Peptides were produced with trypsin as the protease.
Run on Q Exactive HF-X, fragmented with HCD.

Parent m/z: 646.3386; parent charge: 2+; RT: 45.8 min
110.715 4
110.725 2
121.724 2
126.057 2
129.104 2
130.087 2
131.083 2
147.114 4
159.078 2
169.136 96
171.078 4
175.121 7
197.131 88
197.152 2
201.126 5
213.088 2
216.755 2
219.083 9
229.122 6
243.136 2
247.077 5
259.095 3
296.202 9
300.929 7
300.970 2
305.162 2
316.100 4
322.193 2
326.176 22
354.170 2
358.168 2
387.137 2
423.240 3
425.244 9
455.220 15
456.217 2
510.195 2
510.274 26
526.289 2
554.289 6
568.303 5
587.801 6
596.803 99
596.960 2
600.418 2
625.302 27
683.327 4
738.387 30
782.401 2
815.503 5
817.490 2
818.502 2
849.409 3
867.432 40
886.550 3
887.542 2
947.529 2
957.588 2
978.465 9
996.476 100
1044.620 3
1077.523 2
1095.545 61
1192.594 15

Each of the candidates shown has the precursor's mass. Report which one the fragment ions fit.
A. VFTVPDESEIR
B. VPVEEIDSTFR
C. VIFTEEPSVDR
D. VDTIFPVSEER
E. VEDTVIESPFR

Option B. The b and y ion matches total 3 for A, 16 for B, 3 for C, 3 for D and 5 for E.

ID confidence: 99%
Fragment annotation:
169.14: a2
175.12: y1
197.13: b2
201.13: internal VE-CO
229.12: internal VE
243.14: internal EI
259.10: internal EE
296.20: b3
305.16: y2-NH3
322.19: y2
326.18: internal PVE
358.17: internal VEE
423.24: y3
425.24: b4
455.22: internal PVEE
510.27: y4
554.29: b5
568.30: internal PVEEI
587.80: y10-H2O++
596.80: y10++
625.30: y5
738.39: y6
782.40: b7
867.43: y7
978.47: y8-H2O
996.48: y8
1095.55: y9
1192.59: y10